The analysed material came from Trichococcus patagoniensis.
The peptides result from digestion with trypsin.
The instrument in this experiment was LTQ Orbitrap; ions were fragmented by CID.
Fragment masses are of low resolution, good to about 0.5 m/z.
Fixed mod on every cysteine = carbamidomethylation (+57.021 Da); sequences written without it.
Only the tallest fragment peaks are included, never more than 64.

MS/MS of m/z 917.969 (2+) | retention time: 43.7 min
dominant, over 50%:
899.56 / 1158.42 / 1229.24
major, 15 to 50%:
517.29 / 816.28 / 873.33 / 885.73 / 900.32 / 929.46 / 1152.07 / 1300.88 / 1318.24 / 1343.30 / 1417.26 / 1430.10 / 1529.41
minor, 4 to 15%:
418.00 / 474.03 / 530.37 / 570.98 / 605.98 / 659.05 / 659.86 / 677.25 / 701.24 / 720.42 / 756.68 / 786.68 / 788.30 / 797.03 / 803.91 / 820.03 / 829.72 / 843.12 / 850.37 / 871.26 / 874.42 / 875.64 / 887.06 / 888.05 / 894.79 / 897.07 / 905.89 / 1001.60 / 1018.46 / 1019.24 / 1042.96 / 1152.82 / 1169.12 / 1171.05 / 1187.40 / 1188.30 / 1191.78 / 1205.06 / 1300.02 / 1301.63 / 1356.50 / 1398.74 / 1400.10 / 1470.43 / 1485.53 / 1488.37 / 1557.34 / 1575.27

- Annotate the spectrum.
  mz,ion
418.00,y4
474.03,b5-H2O
605.98,b6
659.05,b7-H2O
659.86,b7-NH3
701.24,y7
816.28,y8
829.72,y16-H2O++
905.89,b9
929.46,y9
1158.42,y11
1205.06,b12
1229.24,y12
1318.24,b13
1343.30,y13
1417.26,b14
1470.43,b15-H2O
1488.37,b15
1529.41,y15
1557.34,b16-H2O
1575.27,b16

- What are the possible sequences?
  GTM[Oxidation]VSNADNLDAIVASLK, high, 99%

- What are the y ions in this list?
  y4, y7, y8, y9, y11, y12, y13 and y15.

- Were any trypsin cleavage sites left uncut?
  There are none.